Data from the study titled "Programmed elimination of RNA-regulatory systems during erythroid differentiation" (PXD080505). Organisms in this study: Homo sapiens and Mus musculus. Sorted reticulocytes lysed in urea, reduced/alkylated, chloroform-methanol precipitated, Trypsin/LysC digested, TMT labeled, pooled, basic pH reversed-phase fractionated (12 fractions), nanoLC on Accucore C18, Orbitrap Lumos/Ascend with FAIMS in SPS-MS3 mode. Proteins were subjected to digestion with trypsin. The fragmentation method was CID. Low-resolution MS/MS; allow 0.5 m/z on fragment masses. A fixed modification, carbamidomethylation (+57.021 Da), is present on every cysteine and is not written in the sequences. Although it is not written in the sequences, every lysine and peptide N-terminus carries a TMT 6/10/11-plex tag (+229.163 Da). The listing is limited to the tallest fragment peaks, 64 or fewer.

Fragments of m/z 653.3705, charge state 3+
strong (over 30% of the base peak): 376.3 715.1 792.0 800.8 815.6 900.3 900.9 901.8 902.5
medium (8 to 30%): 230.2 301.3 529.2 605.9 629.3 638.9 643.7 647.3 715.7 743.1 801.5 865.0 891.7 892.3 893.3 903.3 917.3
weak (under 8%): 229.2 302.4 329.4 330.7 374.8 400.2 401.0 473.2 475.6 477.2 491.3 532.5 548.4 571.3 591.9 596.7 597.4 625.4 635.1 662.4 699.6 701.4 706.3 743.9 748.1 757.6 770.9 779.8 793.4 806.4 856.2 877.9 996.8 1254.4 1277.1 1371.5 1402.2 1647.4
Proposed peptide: none found